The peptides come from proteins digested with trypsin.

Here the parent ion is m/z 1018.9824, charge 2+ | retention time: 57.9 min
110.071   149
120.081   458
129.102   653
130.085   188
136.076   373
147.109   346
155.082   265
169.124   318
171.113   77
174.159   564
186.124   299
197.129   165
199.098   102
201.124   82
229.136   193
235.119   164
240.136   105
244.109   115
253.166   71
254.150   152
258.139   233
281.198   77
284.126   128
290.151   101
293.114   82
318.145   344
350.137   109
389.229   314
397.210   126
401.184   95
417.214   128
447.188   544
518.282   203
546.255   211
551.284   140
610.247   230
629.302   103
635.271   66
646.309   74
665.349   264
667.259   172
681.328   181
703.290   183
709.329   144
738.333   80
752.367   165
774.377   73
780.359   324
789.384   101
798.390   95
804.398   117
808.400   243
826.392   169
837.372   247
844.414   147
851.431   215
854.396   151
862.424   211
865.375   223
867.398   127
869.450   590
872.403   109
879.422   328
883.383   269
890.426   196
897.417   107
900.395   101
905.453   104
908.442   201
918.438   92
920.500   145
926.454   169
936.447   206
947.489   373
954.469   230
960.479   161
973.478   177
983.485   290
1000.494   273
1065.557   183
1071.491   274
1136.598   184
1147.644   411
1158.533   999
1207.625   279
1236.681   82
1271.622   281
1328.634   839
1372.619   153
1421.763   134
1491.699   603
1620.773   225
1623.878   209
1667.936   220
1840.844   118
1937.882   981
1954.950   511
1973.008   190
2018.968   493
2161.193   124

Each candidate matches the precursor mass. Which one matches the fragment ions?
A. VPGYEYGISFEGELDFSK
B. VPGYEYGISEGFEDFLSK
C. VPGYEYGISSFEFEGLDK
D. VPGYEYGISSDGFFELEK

The answer is VPGYEYGISSDGFFELEK, option D. The counts of b and y ions that match are 14 for A, 14 for B, 14 for C and 18 for D.

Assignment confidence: firm, 99%
Ions assigned:
F immonium: 120.081
y1-H2O: 129.102
y1-NH3: 130.085
Y immonium: 136.076
b2: 197.129
b3: 254.150
int. PGY: 318.145
int. GYE: 350.137
b4: 417.214
int. PGYE: 447.188
y4: 518.282
b5: 546.255
int. PGYEY: 610.247
y5: 665.349
a6: 681.328
b6: 709.329
y7-H2O: 851.431
y7: 869.450
b8: 879.422
y9: 1071.491
y10: 1158.533
y11: 1271.622
y12: 1328.634
b13: 1372.619
y13: 1491.699
y14: 1620.773
y16: 1840.844
y17: 1937.882